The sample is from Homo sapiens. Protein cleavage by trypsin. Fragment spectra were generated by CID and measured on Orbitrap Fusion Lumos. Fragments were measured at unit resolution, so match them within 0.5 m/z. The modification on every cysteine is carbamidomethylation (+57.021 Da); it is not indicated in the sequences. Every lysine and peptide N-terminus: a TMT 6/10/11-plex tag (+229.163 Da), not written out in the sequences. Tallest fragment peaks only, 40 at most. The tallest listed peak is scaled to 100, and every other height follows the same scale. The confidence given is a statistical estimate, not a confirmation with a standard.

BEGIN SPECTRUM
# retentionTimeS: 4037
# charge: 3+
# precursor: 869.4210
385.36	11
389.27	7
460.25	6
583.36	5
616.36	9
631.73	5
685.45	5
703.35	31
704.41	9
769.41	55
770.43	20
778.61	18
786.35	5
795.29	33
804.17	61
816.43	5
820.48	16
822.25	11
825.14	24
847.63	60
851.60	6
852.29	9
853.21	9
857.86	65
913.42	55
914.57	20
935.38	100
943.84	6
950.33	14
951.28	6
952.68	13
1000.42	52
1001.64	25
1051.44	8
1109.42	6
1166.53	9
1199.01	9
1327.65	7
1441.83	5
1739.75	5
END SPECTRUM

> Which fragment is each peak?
[(389.27, "y3 +LTR"), (460.25, "y4 +A"), (769.41, "y7 +PPD"), (385.36, "y7 2+"), (950.33, "y8 +T[Phospho]"), (1051.44, "y9 +T"), (583.36, "y10 2+ +N"), (804.17, "y14 2+"), (847.63, "y15 2+ +S"), (952.68, "y17 2+ +PI"), (616.36, "b4"), (703.35, "b5 +S"), (913.42, "b7 +PI"), (1000.42, "b8 +S"), (1327.65, "b11 +PTE"), (1441.83, "b12 +N"), (778.61, "b13 2+ +N"), (1109.42, "b19 2+"), (1166.53, "b20 2+ +L"), (852.29, "y8-H3PO4"), (685.45, "b5-H2O"), (1739.75, "b15-H3PO4"), (704.41, "b5 isotope"), (770.43, "y7 isotope"), (914.57, "b7 isotope"), (951.28, "y8 isotope")]

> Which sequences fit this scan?
DVATSPISPTENNTT[Phospho]PPDALTR (prob. 0.95)

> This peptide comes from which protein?
Serine/threonine-protein kinase PAK 1 (PAK1, Q13153), residues 216 to 237.

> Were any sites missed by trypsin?
None present.